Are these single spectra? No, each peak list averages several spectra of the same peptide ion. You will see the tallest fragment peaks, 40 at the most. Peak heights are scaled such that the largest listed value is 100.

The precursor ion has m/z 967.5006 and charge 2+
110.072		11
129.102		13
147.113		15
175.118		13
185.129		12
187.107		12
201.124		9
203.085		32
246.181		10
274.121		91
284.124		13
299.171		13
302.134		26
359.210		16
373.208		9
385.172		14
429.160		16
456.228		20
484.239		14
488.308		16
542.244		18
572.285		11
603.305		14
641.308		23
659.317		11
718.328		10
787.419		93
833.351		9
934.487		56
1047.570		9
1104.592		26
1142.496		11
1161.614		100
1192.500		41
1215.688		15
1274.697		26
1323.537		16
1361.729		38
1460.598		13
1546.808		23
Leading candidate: MAALGQ(deam)SIGGIFPSDEIVK [99%]
Mods: deamidation on Q6
Calculated mass: 1932.9867 Da
Share of listed intensity explained: 64%
Cleavages seen: 12 of 18
Taxon: Escherichia coli
Stretches of unproven order: M1-A2, L4-Q6, P13-D15, E16-I17
Explained peaks: 147.113 = y1 +K; 246.181 = y2 +V; 488.308 = y4 +EI; 787.419 = y7 +PSD; 934.487 = y8 +F; 1047.570 = y9 +I; 1104.592 = y10 +G; 1161.614 = y11 +G; 1274.697 = y12 +I; 1361.729 = y13 +S; 203.085 = b2 +MA; 274.121 = b3 +A; 129.102 = y1-H2O; 185.129 = int AL; 201.124 = int SI; 429.160 = int PSDE; 542.244 = int PSDEI; 641.308 = int PSDEIV

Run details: Sample organism: Escherichia coli. Fragmentation was done with HCD.